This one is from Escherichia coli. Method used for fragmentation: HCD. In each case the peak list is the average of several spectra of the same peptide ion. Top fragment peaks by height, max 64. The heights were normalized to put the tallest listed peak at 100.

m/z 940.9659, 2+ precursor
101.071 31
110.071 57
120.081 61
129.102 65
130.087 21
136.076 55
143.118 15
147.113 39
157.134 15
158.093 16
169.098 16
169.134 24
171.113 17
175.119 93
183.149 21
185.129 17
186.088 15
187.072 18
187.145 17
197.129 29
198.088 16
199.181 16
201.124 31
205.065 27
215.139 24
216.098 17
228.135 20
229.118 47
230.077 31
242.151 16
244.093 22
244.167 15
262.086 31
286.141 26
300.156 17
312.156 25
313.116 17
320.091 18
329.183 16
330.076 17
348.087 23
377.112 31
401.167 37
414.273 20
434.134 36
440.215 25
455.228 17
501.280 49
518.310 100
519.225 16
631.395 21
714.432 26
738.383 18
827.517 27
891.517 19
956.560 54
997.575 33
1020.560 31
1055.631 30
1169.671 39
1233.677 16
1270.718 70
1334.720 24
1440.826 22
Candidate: NDM(+15.99)GLTNVEIM(+15.99)IPFVR
Estimated probability: 0.99
Other candidates: -
Mods: oxidation on M3 and oxidation on M11
Share of listed intensity explained: 45%
Bonds covered: 10 of 15
Protein's organism: Escherichia coli
Order not shown by the fragments: N1-D2, N7-V8, I10-M11, P13-V15
Interpreted peaks:
101.071 31 unassigned
110.071 57 unassigned
120.081 61 immonium F
129.102 65 unassigned
130.087 21 unassigned
136.076 55 unassigned
143.118 15 unassigned
147.113 39 unassigned
157.134 15 unassigned
158.093 16 y1-NH3
169.098 16 unassigned
169.134 24 unassigned
171.113 17 unassigned
175.119 93 y1
183.149 21 unassigned
185.129 17 unassigned
186.088 15 unassigned
187.072 18 unassigned
187.145 17 unassigned
197.129 29 unassigned
198.088 16 unassigned
199.181 16 unassigned
201.124 31 unassigned
205.065 27 unassigned
215.139 24 unassigned
216.098 17 unassigned
228.135 20 unassigned
229.118 47 unassigned
230.077 31 b2
242.151 16 unassigned
244.093 22 unassigned
244.167 15 unassigned
262.086 31 unassigned
286.141 26 unassigned
300.156 17 unassigned
312.156 25 unassigned
313.116 17 b3-CH4SO
320.091 18 DM(+15.99)G internal
329.183 16 LTN internal
330.076 17 unassigned
348.087 23 unassigned
377.112 31 b3
401.167 37 unassigned
414.273 20 unassigned
434.134 36 b4
440.215 25 unassigned
455.228 17 unassigned
501.280 49 y4-NH3
518.310 100 y4
519.225 16 unassigned
631.395 21 y5
714.432 26 y6-CH4SO
738.383 18 unassigned
827.517 27 y7-CH4SO
891.517 19 y7
956.560 54 y8-CH4SO
997.575 33 unassigned
1020.560 31 y8
1055.631 30 y9-CH4SO
1169.671 39 y10-CH4SO
1233.677 16 y10
1270.718 70 y11-CH4SO
1334.720 24 y11
1440.826 22 y13-CH4SO